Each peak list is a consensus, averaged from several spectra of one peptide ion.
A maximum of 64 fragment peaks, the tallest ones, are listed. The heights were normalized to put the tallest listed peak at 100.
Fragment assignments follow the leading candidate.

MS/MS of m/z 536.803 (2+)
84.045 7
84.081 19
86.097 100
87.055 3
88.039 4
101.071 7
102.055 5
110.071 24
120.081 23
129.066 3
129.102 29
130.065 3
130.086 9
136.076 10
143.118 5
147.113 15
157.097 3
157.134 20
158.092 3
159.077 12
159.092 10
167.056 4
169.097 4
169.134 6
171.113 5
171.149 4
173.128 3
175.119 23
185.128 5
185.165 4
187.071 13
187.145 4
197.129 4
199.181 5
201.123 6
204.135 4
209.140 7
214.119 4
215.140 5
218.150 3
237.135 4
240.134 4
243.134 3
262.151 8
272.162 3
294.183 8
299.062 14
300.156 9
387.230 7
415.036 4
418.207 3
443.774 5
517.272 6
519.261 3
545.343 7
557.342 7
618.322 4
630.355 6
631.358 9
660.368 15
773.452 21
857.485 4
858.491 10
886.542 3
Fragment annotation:
y1 +R	175.119
y4 +EKI	545.343
y5 +D	660.368
y6 +L	773.452
y6^2	387.230
y7 +I	886.542
y7^2	443.774
b2 +DA	187.071
b3 +I	300.156
y1-NH3	158.092
a1	88.039
a2	159.077
a3	272.162
imm E-H2O	84.045
imm K-NH3	84.081
imm L/I	86.097
imm E	102.055
Proposed peptides:
- DAILDEKIR	99%
Chemical formula: C46H81N13O16; Protein: Mannitol-1-phosphate 5-dehydrogenase (mtlD, P09424); Position in protein: 237-245; Organism: Escherichia coli

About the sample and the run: Sample from Escherichia coli. The spectra were recorded with HCD fragmentation.